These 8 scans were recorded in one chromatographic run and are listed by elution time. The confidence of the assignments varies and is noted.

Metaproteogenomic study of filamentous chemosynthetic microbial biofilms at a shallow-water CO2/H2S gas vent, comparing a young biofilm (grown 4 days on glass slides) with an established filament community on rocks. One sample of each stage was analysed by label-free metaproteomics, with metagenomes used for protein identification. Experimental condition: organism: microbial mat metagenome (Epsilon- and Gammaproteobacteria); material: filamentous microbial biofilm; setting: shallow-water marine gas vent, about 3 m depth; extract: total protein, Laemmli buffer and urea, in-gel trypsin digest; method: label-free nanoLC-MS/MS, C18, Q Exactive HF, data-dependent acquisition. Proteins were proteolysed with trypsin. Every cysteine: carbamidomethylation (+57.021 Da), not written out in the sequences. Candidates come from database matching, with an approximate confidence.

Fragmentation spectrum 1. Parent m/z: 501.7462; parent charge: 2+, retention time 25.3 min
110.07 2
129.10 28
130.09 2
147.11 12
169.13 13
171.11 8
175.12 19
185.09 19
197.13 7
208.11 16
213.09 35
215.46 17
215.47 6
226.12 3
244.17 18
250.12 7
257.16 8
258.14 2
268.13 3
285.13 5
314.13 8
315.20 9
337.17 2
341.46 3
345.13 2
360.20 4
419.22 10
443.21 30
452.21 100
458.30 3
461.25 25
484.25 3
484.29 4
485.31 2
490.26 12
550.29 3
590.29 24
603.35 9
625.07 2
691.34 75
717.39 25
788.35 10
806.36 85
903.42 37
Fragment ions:
* 175.12 = y1 +R
* 360.20 = y3 +QG
* 461.25 = y4 +T
* 590.29 = y5 +E
* 691.34 = y6 +T
* 806.36 = y7 +D
* 903.42 = y8 +P
* 452.21 = y8^2
* 197.13 = b2 +VP
* 337.17 = y6-H2O^2
* 788.35 = y7-H2O
* 443.21 = y8-H2O^2
* 169.13 = a2
* 185.09 = int(PD-CO)
* 213.09 = int(PD)
* 314.13 = int(PDT)
Proposed sequence: VPDTETQGR
Estimated probability: 0.99
Calculated mass: 1001.4778 Da
Backbone bonds with an ion: 7 of 8

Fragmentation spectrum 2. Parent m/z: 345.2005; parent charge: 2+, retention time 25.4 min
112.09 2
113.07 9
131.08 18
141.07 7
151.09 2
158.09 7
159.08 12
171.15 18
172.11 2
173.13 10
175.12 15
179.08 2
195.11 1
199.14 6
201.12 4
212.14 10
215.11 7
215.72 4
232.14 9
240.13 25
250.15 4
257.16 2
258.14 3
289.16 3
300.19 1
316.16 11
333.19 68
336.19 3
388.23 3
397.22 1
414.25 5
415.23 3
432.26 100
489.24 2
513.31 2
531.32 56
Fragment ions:
* 175.12 = y1 +R
* 232.14 = y2 +G
* 333.19 = y3 +T
* 432.26 = y4 +V
* 531.32 = y5 +V
* 159.08 = b2 +GT
* 258.14 = b3 +V
* 158.09 = y1-NH3
* 215.11 = y2-NH3
* 316.16 = y3-NH3
* 414.25 = y4-H2O
* 415.23 = y4-NH3
* 513.31 = y5-H2O
* 257.16 = y5-H2O^2
* 141.07 = b2-H2O
* 240.13 = b3-H2O
* 131.08 = a2
* 336.19 = parent-H2O^2
* 171.15 = int(VV-CO)
* 173.13 = int(TV-CO)
* 199.14 = int(VV)
* 201.12 = int(TV)
* 300.19 = int(TVV)
* 112.09 = immonium R-NH3
Proposed sequence: GTVVTGR
Estimated probability: 0.85
Calculated mass: 688.3868 Da
Backbone bonds with an ion: 5 of 6

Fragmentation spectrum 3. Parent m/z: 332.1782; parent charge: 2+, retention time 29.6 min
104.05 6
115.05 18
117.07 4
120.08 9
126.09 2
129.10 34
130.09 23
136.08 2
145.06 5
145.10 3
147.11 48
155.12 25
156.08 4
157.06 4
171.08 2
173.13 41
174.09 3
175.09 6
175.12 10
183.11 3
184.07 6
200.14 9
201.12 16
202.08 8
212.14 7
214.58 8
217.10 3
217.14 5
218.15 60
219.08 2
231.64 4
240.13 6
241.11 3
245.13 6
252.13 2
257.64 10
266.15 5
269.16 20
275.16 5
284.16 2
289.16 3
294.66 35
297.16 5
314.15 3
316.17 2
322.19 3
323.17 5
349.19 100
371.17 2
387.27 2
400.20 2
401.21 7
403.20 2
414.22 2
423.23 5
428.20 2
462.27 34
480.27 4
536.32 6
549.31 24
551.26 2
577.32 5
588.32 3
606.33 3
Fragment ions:
* 147.11 = y1 +K
* 218.15 = y2 +A
* 349.19 = y3 +M
* 462.27 = y4 +I
* 231.64 = y4^2
* 549.31 = y5 +S
* 275.16 = y5^2
* 606.33 = y6 +G
* 115.05 = b2 +GG
* 202.08 = b3 +S
* 129.10 = y1-H2O
* 130.09 = y1-NH3
* 200.14 = y2-H2O
* 201.12 = y2-NH3
* 266.15 = y5-H2O^2
* 588.32 = y6-H2O
* 294.66 = y6-H2O^2
* 184.07 = b3-H2O
* 297.16 = b4-H2O
* 428.20 = b5-H2O
* 174.09 = a3
* 323.17 = parent-H2O^2
* 117.07 = int(GS-CO)
* 145.06 = int(GS)
* 217.14 = int(IM-CO)
* 245.13 = int(IM)
* 316.17 = int(IMA)
* 403.20 = int(SIMA)
* 104.05 = immonium M
Proposed sequence: GGSIMAK
Estimated probability: 0.90
Calculated mass: 662.3421 Da
Backbone bonds with an ion: 6 of 6

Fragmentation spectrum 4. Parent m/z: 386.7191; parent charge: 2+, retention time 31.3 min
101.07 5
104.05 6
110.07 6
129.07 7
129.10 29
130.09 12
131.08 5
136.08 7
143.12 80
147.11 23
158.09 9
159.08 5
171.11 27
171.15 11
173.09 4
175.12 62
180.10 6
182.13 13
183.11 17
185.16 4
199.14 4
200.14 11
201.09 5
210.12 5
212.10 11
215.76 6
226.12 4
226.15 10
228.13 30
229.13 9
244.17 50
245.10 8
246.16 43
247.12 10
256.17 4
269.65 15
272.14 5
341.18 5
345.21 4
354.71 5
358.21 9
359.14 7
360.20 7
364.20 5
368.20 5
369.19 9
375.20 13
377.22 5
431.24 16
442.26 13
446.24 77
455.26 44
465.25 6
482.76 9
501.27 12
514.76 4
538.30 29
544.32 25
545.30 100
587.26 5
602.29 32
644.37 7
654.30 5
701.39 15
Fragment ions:
* 175.12 = y1 +R
* 246.16 = y2 +A
* 375.20 = y3 +E
* 446.24 = y4 +A
* 545.30 = y5 +V
* 644.37 = y6 +V
* 701.39 = y7 +G
* 129.07 = b2 +AG
* 228.13 = b3 +V
* 158.09 = y1-NH3
* 229.13 = y2-NH3
* 210.12 = b3-H2O
* 101.07 = a2
* 200.14 = a3
* 256.17 = int(GVV)
Proposed sequence: AGVVAEAR
Estimated probability: 0.99
Calculated mass: 771.4239 Da
Backbone bonds with an ion: 7 of 7

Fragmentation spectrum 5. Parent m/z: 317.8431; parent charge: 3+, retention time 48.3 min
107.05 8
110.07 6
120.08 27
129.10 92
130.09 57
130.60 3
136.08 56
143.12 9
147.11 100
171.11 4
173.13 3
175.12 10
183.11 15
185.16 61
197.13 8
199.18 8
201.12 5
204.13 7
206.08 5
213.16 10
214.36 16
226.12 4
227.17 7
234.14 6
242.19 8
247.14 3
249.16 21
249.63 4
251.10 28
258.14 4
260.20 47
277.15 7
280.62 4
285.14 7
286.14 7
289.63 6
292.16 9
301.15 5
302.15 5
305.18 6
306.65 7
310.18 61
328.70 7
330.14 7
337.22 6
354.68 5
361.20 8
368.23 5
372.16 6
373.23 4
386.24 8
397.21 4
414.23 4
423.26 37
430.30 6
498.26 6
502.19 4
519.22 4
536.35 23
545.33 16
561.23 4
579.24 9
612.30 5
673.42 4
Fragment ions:
* 147.11 = y1 +K
* 260.20 = y2 +L
* 130.60 = y2^2
* 545.33 = y5 +GDL
* 292.16 = b2 +KY
* 579.24 = b5 +DGD
* 129.10 = y1-H2O
* 130.09 = y1-NH3
* 242.19 = y2-H2O
* 561.23 = b5-H2O
* 286.14 = int(GDL)
* 136.08 = immonium Y
Proposed sequence: KYDGDLLK
Estimated probability: 0.75

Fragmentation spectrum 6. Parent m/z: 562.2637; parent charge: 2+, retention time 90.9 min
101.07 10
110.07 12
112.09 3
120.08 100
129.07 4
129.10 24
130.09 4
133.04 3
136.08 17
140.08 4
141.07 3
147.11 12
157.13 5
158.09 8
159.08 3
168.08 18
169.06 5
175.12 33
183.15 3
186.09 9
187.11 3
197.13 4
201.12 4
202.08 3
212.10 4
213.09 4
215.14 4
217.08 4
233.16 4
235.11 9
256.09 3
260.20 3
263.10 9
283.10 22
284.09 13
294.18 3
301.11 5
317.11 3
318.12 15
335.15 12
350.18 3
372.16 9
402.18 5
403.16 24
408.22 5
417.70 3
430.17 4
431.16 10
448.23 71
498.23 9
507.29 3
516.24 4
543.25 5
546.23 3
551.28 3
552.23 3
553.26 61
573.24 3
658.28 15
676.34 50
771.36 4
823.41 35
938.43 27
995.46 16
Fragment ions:
* 175.12 = y1 +R
* 335.15 = y2 +C
* 448.23 = y3 +L
* 676.34 = y5 +ID
* 823.41 = y6 +F
* 938.43 = y7 +D
* 995.46 = y8 +G
* 498.23 = y8^2
* 186.09 = b2 +QG
* 301.11 = b3 +D
* 318.12 = y2-NH3
* 546.23 = y4-NH3
* 168.08 = b2-H2O
* 169.06 = b2-NH3
* 283.10 = b3-H2O
* 284.09 = b3-NH3
* 430.17 = b4-H2O
* 431.16 = b4-NH3
* 543.25 = b5-H2O
* 658.28 = b6-H2O
* 771.36 = b7-H2O
* 101.07 = a1
* 158.09 = a2
* 553.26 = parent-H2O^2
* 235.11 = int(DF-CO)
* 263.10 = int(DF)
* 112.09 = immonium R-NH3
* 120.08 = immonium F
* 133.04 = immonium C(cam)
Proposed sequence: QGDFIDLCR
Estimated probability: 0.95
Calculated mass: 1122.5128 Da
Backbone bonds with an ion: 7 of 8

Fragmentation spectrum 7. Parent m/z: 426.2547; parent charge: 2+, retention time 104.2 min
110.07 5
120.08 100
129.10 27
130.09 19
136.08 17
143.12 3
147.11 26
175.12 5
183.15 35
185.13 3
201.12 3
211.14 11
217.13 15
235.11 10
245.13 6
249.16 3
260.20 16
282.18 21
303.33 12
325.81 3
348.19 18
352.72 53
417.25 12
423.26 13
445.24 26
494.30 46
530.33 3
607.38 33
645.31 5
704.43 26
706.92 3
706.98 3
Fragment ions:
* 147.11 = y1 +K
* 260.20 = y2 +L
* 494.30 = y4 +SF
* 607.38 = y5 +I
* 704.43 = y6 +P
* 352.72 = y6^2
* 245.13 = b2 +FP
* 445.24 = b4 +IS
* 129.10 = y1-H2O
* 130.09 = y1-NH3
* 217.13 = a2
* 417.25 = parent-H2O^2
* 183.15 = int(PI-CO)
* 201.12 = int(IS)
* 211.14 = int(PI)
* 235.11 = int(SF)
* 348.19 = int(ISF)
* 120.08 = immonium F
Proposed sequence: FPISFLK
Estimated probability: 0.95
Calculated mass: 850.4953 Da
Backbone bonds with an ion: 6 of 6

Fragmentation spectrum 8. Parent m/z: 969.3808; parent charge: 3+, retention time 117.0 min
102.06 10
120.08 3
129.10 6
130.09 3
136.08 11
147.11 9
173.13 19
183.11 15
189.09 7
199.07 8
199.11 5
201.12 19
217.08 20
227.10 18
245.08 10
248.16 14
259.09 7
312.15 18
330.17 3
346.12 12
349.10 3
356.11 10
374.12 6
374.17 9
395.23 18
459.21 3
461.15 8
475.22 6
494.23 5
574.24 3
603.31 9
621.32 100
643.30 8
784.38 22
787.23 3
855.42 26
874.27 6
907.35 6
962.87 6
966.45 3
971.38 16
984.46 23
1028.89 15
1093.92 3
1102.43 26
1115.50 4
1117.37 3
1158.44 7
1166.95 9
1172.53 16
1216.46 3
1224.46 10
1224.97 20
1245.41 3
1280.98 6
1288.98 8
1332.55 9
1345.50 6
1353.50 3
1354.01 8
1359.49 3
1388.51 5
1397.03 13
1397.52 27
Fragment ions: nothing assigned
Proposed sequence: no peptide assigned